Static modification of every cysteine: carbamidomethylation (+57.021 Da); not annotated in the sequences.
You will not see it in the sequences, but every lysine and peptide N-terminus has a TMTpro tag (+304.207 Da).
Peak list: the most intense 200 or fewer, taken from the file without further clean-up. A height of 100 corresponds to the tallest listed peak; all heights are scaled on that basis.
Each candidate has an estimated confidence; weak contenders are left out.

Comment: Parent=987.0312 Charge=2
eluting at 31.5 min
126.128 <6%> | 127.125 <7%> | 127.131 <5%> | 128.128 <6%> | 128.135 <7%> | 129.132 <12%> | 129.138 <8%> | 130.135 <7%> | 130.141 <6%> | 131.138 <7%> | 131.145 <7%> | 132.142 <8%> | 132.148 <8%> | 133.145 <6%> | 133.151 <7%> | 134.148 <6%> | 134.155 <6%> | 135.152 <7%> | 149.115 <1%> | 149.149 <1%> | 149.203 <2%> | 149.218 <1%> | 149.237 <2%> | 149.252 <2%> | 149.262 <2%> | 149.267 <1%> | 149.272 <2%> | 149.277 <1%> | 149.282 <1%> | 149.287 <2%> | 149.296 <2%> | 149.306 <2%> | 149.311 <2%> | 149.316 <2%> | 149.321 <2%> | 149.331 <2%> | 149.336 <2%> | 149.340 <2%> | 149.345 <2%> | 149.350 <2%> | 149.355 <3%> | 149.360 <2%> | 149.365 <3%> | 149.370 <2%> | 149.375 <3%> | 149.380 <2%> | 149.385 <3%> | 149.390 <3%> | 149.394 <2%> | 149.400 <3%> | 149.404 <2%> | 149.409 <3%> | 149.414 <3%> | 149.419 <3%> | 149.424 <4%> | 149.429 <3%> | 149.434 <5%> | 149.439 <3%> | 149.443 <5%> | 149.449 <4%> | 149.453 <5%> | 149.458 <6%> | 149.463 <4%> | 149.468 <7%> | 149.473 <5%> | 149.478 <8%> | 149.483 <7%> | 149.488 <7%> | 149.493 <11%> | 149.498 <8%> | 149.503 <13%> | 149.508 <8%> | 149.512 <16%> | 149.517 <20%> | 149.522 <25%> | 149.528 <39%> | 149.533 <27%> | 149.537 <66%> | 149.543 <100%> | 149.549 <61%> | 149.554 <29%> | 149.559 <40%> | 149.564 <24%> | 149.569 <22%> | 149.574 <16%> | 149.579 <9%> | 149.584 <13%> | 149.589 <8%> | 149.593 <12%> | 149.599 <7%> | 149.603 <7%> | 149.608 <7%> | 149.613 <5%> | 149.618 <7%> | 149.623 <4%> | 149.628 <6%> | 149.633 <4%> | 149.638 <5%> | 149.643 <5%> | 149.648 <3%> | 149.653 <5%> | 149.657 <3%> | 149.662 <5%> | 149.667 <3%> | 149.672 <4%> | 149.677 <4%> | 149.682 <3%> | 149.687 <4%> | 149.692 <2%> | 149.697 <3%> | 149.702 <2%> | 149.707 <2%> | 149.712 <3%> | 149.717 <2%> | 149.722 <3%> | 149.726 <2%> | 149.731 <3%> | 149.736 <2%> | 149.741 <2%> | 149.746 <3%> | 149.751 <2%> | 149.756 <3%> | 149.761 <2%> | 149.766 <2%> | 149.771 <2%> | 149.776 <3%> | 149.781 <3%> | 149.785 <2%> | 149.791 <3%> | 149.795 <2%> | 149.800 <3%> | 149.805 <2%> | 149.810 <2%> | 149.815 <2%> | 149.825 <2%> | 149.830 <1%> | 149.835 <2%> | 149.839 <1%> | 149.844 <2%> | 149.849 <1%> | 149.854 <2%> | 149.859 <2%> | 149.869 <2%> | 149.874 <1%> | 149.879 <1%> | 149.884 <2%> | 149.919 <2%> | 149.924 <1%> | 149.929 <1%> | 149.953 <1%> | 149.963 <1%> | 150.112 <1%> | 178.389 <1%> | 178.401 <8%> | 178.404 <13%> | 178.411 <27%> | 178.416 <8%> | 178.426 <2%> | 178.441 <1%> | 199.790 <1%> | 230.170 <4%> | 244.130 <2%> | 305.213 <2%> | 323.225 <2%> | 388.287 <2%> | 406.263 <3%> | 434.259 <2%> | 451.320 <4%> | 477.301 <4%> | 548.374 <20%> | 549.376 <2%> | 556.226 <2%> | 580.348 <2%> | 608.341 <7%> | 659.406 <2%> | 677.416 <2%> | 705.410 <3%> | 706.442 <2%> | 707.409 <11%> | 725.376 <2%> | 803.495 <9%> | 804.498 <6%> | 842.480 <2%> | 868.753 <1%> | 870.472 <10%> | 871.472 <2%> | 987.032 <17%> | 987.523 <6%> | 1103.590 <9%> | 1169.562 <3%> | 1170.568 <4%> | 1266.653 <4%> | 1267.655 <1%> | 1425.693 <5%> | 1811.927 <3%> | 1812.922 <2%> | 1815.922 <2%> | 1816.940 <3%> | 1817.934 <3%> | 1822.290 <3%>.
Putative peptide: TAMVYPEEAEPK (moderate, 65%); or something unlisted (very weak, 35%)
Neutral mass: 1972.048 Da
Peak labels:
| m/z | ion |
|---|---|
| 126.13 | tag reporter |
| 127.13 | tag reporter |
| 127.13 | tag reporter |
| 128.13 | tag reporter |
| 128.14 | tag reporter |
| 129.13 | tag reporter |
| 129.14 | tag reporter |
| 130.14 | tag reporter |
| 130.14 | tag reporter |
| 131.14 | tag reporter |
| 131.15 | tag reporter |
| 132.14 | tag reporter |
| 132.15 | tag reporter |
| 133.15 | tag reporter |
| 133.15 | tag reporter |
| 134.15 | tag reporter |
| 134.16 | tag reporter |
| 135.15 | tag reporter |
| 305.21 | whole tag |
| 406.26 | b1 |
| 451.32 | y1 |
| 477.30 | b2 |
| 548.37 | y2 |
| 549.38 | y2 13C |
| 580.35 | a3 |
| 608.34 | b3 |
| 659.41 | y3-18 |
| 677.42 | y3 |
| 707.41 | b4 |
| 842.48 | a5 |
| 870.47 | b5 |
| 871.47 | b5 13C |
| 987.03 | precursor^2+ |
| 1103.59 | y7 |
| 1266.65 | y8 |
| 1267.66 | y8 13C |
| 1425.69 | b10 |

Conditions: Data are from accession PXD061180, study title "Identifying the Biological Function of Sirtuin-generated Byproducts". Sample organism: Homo sapiens. The sample: strain: HCT116; material: cell lysate; extract: soluble fraction after 48-58 °C heat gradient; multiplexed treatments: water control, O-acetyl-ADP-ribose, ADP-ribose, nicotinamide, NAD, AMP (1 mM each). The proteins underwent trypsin digestion. How were the spectra acquired? On Orbitrap Fusion Lumos, using HCD.